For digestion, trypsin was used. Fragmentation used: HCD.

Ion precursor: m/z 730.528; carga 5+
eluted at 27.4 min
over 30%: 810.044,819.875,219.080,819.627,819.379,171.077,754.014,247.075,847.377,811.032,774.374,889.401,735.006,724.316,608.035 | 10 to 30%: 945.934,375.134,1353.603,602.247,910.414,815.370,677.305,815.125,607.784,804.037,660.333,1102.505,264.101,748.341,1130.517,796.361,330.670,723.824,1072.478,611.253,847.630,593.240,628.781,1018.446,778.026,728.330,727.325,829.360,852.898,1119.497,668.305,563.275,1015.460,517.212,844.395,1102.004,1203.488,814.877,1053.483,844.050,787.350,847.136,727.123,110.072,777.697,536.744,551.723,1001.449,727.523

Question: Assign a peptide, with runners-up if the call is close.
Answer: DMQPGHHETSTPAGPSQADLHTPHTEDGGPSATER
How sure: 0.99

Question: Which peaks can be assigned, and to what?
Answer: y5 563.275 | y6 660.333 | y6++ 330.670 | y8 774.374 | y9 889.401 | y10 1018.446 | y11 1119.497 | y12++ 628.781 | y13 1353.603 | y13++ 677.305 | y15++ 796.361 | y16++ 852.898 | y17++ 910.414 | y18++ 945.934 | y20++ 1053.483 | y21++ 1102.004 | y21+++ 735.006 | y22++ 1130.517 | y22+++ 754.014 | y23+++ 777.697 | y24+++ 810.044 | b2 247.075 | b3 375.134 | b9++ 517.212 | b11++ 611.253 | b24+++ 844.050 | y13-H2O++ 668.305 | y15-H2O++ 787.350 | y16-NH3++ 844.395 | y19-NH3++ 1001.449 | b10-H2O++ 551.723 | b11-H2O 1203.488 | b11-H2O++ 602.247 | a2 219.080 | precursor-NH3^5 727.123 | Imm-H 110.072 | precursor-NH3^5 isotope 727.325 | precursor-NH3^5 2nd isotope 727.523 | y23+++ isotope 778.026 | y21++ isotope 1102.505

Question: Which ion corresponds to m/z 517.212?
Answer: The annotation at m/z 517.212 is b9++, which stands for the first 9 residues (DMQPGHHET), charge 2+.

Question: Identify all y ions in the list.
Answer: y5, y6, y8, y9, y10, y11, y12, y13, y15, y16, y17, y18, y20, y21, y22, y23 and y24.

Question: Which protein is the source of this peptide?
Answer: Syndecan-1 (SDC1, P18827), residues 156 to 190.

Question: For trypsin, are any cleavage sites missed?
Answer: None were missed.